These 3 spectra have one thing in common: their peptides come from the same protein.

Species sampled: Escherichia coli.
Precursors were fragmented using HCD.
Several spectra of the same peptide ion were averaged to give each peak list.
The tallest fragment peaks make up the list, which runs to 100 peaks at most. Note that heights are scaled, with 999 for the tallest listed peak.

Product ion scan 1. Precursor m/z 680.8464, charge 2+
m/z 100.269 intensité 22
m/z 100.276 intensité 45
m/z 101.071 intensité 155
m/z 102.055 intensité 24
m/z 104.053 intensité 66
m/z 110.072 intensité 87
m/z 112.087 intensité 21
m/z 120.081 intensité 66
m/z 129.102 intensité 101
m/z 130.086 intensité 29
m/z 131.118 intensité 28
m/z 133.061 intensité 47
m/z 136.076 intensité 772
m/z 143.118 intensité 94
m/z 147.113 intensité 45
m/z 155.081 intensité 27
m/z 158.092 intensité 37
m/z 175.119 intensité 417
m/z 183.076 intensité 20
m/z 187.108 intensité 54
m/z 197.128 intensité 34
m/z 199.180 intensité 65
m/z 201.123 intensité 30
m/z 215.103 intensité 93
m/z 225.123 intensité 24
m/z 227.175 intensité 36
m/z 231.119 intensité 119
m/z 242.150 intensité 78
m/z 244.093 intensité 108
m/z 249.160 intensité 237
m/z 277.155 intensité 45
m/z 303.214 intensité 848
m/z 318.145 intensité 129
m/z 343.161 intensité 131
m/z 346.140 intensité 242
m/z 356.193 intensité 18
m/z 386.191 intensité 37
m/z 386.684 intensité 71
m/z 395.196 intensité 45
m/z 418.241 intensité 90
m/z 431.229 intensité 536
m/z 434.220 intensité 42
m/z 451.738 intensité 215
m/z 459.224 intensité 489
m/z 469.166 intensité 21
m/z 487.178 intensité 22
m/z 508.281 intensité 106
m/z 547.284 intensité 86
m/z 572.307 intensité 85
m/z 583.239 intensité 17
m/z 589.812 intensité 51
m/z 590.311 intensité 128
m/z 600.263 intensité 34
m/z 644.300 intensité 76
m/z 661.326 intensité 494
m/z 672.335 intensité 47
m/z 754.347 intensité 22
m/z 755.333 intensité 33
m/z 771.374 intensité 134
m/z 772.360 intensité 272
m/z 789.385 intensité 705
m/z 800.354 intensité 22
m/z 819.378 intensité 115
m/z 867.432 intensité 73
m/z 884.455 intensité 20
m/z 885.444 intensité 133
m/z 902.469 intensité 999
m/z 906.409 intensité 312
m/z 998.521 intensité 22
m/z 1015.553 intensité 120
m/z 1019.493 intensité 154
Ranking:
1. Q(pyro)AYILQNEDKR [confident]
Annotated peaks:
101.071 → Q immonium
102.055 → E immonium
112.087 → R-NH3 immonium
136.076 → Y immonium
155.081 → a2
158.092 → y1-NH3
175.119 → y1
183.076 → b2
199.180 → internal-IL-CO
227.175 → internal-IL
242.150 → internal-LQ
244.093 → internal-NE
249.160 → internal-YI-CO
277.155 → internal-YI
303.214 → y2
318.145 → a3
346.140 → b3
356.193 → internal-LQN
386.191 → y6-H2O++
386.684 → y6-NH3++
395.196 → y6++
418.241 → y3
431.229 → a4
451.738 → y7++
459.224 → b4
487.178 → internal-QNED
508.281 → y8++
547.284 → y4
572.307 → b5
589.812 → y9++
644.300 → y5-NH3
661.326 → y5
672.335 → parent-NH3++
771.374 → y6-H2O
772.360 → y6-NH3
789.385 → y6
884.455 → y7-H2O
885.444 → y7-NH3
902.469 → y7
998.521 → y8-NH3
1015.553 → y8

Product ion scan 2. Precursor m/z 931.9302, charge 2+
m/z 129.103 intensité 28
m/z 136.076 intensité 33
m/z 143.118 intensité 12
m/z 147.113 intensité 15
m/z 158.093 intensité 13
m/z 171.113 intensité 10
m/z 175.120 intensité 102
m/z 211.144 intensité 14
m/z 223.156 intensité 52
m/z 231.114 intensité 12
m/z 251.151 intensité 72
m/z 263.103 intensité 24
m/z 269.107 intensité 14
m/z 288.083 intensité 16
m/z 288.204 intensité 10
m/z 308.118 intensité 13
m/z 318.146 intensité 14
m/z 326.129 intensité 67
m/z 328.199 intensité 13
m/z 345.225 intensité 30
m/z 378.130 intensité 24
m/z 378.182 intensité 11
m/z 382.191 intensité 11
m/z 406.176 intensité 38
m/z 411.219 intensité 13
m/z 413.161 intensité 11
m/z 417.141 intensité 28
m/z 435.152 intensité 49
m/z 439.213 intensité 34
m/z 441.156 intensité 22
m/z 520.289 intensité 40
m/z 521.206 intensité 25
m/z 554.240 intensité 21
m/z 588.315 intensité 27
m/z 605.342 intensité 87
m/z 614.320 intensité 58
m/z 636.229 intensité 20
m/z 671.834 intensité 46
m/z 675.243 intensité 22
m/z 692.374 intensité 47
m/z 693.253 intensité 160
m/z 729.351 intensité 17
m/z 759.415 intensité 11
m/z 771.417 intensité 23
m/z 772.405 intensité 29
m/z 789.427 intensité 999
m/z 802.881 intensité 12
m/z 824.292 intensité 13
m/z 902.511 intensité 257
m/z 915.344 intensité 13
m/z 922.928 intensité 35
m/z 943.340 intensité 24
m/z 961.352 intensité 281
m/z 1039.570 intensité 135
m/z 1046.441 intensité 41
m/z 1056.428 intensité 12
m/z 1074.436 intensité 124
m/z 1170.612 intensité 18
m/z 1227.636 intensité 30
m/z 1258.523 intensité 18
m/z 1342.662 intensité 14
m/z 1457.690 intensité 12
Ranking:
1. Q(pyro)FFDDGMHLPSPYGIR [confident]
Annotated peaks:
136.076 → Y immonium
143.118 → internal-GI-CO
158.093 → y1-NH3
171.113 → internal-GI
175.120 → y1
211.144 → internal-LP
223.156 → internal-HL-CO
231.114 → a2
251.151 → internal-HL
263.103 → internal-FD
269.107 → internal-MH
288.083 → internal-DDG
288.204 → y2
318.146 → internal-PYG
326.129 → internal-GMH
328.199 → y3-NH3
345.225 → y3
378.130 → internal-FDD
378.182 → a3
382.191 → internal-MHL
406.176 → b3
435.152 → internal-FDDG
439.213 → internal-GMHL
441.156 → internal-DGMH
520.289 → y9++
521.206 → b4
588.315 → y5-NH3
605.342 → y5
614.320 → y11++
636.229 → b5
671.834 → y12++
675.243 → b6-H2O
692.374 → y6
693.253 → b6
729.351 → y13++
771.417 → y7-H2O
772.405 → y7-NH3
789.427 → y7
802.881 → y14++
824.292 → b7
902.511 → y8
922.928 → parent-H2O++
943.340 → b8-H2O
961.352 → b8
1039.570 → y9
1046.441 → a9
1056.428 → b9-H2O
1074.436 → b9
1170.612 → y10
1227.636 → y11
1258.523 → b11
1342.662 → y12
1457.690 → y13

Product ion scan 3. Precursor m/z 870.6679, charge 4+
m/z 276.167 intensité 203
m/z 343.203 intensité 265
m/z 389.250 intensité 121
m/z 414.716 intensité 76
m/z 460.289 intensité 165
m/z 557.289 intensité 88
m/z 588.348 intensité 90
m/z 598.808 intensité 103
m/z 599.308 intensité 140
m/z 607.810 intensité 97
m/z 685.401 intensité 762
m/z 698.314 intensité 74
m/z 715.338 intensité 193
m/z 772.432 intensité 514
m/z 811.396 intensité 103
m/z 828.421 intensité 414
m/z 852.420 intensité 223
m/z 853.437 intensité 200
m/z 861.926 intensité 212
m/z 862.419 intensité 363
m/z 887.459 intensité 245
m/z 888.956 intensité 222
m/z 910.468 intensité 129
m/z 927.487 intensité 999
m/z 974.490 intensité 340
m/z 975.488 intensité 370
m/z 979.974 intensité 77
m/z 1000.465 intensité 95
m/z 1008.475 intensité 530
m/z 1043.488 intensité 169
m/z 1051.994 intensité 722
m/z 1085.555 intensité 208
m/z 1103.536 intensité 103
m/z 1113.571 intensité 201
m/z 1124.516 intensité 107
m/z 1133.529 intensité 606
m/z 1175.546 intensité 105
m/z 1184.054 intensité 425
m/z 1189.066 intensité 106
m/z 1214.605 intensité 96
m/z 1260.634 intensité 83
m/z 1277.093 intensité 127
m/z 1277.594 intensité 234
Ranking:
1. QLSRDDIVWTYSGVRPLC(cam)DDESDSPQAITR [confident]
Annotated peaks:
276.167 → y2
343.203 → y6++
389.250 → y3
414.716 → b7++
460.289 → y4
557.289 → b9++
588.348 → y5
598.808 → b10-H2O++
599.308 → b10-H2O++ M+1
607.810 → b10++
685.401 → y6
698.314 → b6-NH3
715.338 → b6
772.432 → y7
811.396 → b7-NH3
828.421 → b7
887.459 → y8
888.956 → b15++
910.468 → b8-NH3
927.487 → b8
974.490 → y9
975.488 → y9 M+1
979.974 → y17++
1008.475 → y18++
1043.488 → y19-NH3++
1051.994 → y19++
1103.536 → y10
1113.571 → b9
1124.516 → y20-H2O++
1133.529 → y20++
1175.546 → y21-NH3++
1184.054 → y21++
1189.066 → b20++
1214.605 → b10
1277.093 → y22++
1277.594 → y22++ M+1

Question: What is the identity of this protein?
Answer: Aerobic glycerol-3-phosphate dehydrogenase (glpD, P13035).

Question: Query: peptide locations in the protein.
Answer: QFFDDGMHLPSPYGIR (212-227), QAYILQNEDKR (244-254), QLSRDDIVWTYSGVRPLCDDESDSPQAITR (303-332).

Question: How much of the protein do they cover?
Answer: Sequence coverage is 11% (57 of 501 residues).